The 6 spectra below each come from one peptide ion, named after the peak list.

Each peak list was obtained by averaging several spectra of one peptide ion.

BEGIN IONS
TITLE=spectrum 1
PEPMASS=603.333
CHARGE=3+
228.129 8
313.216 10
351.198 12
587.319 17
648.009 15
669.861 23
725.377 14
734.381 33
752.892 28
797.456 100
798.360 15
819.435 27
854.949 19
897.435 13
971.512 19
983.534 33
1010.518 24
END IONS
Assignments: 351.20 -> y3 +FGK; 587.32 -> y5 +HV; 797.46 -> y7 +PL; 983.53 -> y8 +W; 669.86 -> y12^2; 734.38 -> y13^2 +E; 819.44 -> y15^2 +GI; 854.95 -> y16^2 +A; 228.13 -> b3 +VAG; 725.38 -> y13-H2O^2
Rank 1: VAGIEGGLQWPLHVFGK
Certainty: 99%

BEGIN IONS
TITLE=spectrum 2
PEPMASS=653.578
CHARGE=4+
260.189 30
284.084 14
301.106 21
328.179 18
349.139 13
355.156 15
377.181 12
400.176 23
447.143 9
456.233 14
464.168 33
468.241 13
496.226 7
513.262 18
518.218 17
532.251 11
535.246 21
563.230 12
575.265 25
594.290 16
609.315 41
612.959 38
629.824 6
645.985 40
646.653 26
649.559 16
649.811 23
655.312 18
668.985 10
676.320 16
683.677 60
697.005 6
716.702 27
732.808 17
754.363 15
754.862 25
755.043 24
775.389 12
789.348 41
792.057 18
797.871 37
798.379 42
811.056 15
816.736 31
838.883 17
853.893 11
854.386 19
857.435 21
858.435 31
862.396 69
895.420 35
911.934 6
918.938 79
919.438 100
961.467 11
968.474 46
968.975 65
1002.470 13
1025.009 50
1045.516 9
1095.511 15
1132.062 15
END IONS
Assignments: 260.19 -> y2 +IK; 609.32 -> y5 +SFD; 1002.47 -> y10; 754.36 -> y14^2; 797.87 -> y15^2 +S; 532.25 -> y15^3; 918.94 -> y17^2 +LE; 612.96 -> y17^3; 968.47 -> y18^2 +V; 645.99 -> y18^3; 1025.01 -> y19^2 +L; 683.68 -> y19^3; 716.70 -> y20^3 +V; 1132.06 -> y21^2 +D; 755.04 -> y21^3; 816.74 -> y23^3 +GQ; 349.14 -> b3 +YGQ; 464.17 -> b4 +D; 563.23 -> b5 +V; 676.32 -> b6 +L; 775.39 -> b7 +V; 862.40 -> b16^2; 575.27 -> b16^3; 789.35 -> y15-NH3^2; 447.14 -> b4-NH3; 853.89 -> b16-NH3^2; 535.25 -> a5; 301.11 -> internal GQD; 328.18 -> internal DVL; 400.18 -> internal GQDV; 456.23 -> internal QDVL; 496.23 -> internal SHDR; 754.86 -> y14^2 iso1; 798.38 -> y15^2 iso1; 854.39 -> b16-NH3^2 iso1; 919.44 -> y17^2 iso1; 968.98 -> y18^2 iso1
Rank 1: YGQDVLVLESHDRPGGAAHSFDIK
Certainty: 99%

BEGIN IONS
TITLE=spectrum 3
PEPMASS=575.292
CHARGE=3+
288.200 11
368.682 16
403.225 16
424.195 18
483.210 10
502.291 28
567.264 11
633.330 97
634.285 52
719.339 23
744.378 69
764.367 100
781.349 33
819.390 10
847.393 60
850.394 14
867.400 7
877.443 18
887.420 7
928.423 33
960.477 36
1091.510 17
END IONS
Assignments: 288.20 -> y2 +IR; 403.23 -> y3 +D; 502.29 -> y4 +V; 633.33 -> y5 +M; 764.37 -> y6 +M; 877.44 -> y7 +L; 719.34 -> b7; 847.39 -> b8 +Q; 424.20 -> b8^2; 960.48 -> b9 +L; 1091.51 -> b10 +M; 819.39 -> a8; 483.21 -> internal PGAEQ
Rank 1: VQHPGAEQLMMVDIR
Certainty: 99%

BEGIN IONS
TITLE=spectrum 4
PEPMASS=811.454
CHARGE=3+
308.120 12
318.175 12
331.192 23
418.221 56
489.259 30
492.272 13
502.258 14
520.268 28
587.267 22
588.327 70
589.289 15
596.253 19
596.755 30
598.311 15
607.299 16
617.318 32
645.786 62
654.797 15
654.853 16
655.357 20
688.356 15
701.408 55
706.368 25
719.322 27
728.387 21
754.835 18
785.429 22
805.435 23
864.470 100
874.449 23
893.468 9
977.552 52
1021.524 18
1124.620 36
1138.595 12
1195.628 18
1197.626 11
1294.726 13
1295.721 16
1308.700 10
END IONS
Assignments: 331.19 -> y3 +PSK; 418.22 -> y4 +S; 489.26 -> y5 +A; 588.33 -> y6 +V; 701.41 -> y7 +L; 864.47 -> y8 +Y; 977.55 -> y9 +I; 1124.62 -> y10 +F; 1294.73 -> y12 +GL; 308.12 -> b3 +YGS; 520.27 -> b5 +LV; 607.30 -> b6 +S; 706.37 -> b7 +V; 805.44 -> b8 +V; 1138.60 -> b11 +SFV; 1195.63 -> b12 +G; 1308.70 -> b13 +L; 502.26 -> b5-H2O; 589.29 -> b6-H2O; 688.36 -> b7-H2O; 874.45 -> b9-H2O; 1021.52 -> b10-H2O; 492.27 -> a5; 318.18 -> internal GLF; 1295.72 -> y12 iso1
Rank 1: YGSLVSVVSFVGLFIYLVASPSK
Certainty: 99%

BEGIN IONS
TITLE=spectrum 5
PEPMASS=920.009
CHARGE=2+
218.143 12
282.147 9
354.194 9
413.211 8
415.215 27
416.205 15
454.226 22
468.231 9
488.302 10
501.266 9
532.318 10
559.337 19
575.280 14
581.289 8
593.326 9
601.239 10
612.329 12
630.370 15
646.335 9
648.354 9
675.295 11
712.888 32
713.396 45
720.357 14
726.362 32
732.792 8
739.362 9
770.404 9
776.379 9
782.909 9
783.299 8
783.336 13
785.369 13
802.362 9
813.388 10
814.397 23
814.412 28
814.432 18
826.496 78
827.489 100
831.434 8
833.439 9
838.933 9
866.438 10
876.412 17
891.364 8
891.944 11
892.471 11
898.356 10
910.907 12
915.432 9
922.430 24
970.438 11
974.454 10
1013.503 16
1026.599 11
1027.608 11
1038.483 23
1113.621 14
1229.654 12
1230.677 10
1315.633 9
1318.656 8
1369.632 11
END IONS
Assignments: 488.30 -> y4; 559.34 -> y5 +A; 630.37 -> y6 +A; 826.50 -> y8 +PV; 1026.60 -> y10 +TV; 1113.62 -> y11 +S; 712.89 -> y14^2 +PVD; 770.40 -> y15^2 +D; 415.22 -> b4; 726.36 -> b7 +PVD; 813.39 -> b8 +S; 1013.50 -> b10 +TV; 593.33 -> b6-H2O; 468.23 -> internal PVAAE; 713.40 -> y14^2 iso1; 1027.61 -> y10 iso1
Rank 1: VISDPVDSTVPVAAEVLK
Certainty: 90%

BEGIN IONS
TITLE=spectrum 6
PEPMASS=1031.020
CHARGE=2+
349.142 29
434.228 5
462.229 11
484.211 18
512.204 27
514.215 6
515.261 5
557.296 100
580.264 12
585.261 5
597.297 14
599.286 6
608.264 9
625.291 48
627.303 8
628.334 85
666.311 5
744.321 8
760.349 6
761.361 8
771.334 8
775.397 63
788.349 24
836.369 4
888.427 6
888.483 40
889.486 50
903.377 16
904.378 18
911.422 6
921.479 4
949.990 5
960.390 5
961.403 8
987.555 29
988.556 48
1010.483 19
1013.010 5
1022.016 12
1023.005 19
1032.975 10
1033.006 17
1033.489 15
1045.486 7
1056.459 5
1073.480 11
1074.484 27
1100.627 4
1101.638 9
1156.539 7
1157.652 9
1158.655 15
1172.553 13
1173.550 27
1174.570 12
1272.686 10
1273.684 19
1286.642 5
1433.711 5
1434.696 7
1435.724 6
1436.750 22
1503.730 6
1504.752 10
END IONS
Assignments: 557.30 -> y5; 628.33 -> y6 +A; 775.40 -> y7 +F; 888.48 -> y8 +L; 987.56 -> y9 +V; 1100.63 -> y10 +L; 1157.65 -> y11 +G; 1272.69 -> y12 +D; 1435.72 -> y13 +Y; 904.38 -> b7; 961.40 -> b8 +G; 1074.48 -> b9 +L; 1173.55 -> b10 +V; 1286.64 -> b11 +L; 1433.71 -> b12 +F; 1504.75 -> b13 +A; 608.26 -> b5-H2O; 771.33 -> b6-H2O; 1056.46 -> b9-H2O; 1156.54 -> b10-NH3; 1022.02 -> precursor-H2O^2; 1174.57 -> b10 iso1; 1434.70 -> b12 iso1
Rank 1: YGQ(+0.98)YLYDGLVLFAPSTPR
Certainty: 99%

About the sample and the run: The sample derives from Zea mays. Acquired with CID fragmentation.